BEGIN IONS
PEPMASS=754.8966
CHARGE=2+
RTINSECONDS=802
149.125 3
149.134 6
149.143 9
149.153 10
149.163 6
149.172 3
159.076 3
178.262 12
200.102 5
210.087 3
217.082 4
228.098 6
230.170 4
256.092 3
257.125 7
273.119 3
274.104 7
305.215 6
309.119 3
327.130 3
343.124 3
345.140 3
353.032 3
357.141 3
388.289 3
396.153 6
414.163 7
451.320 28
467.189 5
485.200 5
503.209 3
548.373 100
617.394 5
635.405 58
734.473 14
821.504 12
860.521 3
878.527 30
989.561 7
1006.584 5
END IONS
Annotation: 451.320 y1 +K(tmtpro), 548.373 y2 +P, 635.405 y3 +S, 734.473 y4 +V, 821.504 y5 +S, 878.527 y6 +G, 1006.584 y7 +Q, 159.076 b2 +AS, 503.209 b6, 617.394 y3-H2O, 860.521 y6-H2O, 989.561 y7-NH3, 228.098 b3-H2O, 357.141 b4-H2O, 414.163 b5-H2O, 485.200 b6-H2O, 200.102 int. AQ, 217.082 int. SE, 256.092 int. SEG-H2O, 257.125 int. GAQ, 273.119 int. QGS, 274.104 int. SEG, 345.140 int. SEGA, 305.215 whole tag
Interpretation: ASSEGAQGSVSPK(tmtpro), probability 99%
Modified residues: a TMTpro tag on K13
Monoisotopic mass: 1507.7803 Da
Precursor mass error: -1.1 ppm
Matched intensity: 80%
Cleavages seen: 8 of 12
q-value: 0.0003
Source protein: LIM domain-binding protein 3 (Ldb3, Q9JKS4)
Organism: Mus musculus
Precursor neutral mass: 1507.779 Da
Order not shown by the fragments: A1-S2, S3-A6

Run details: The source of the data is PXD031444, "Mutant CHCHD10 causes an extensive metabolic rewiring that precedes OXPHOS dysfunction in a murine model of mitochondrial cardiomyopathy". The sample originates from Mus musculus. Conditions of this sample: material: heart. The protease here was trypsin. Fragmentation was carried out by HCD, with Orbitrap Fusion Lumos as the instrument.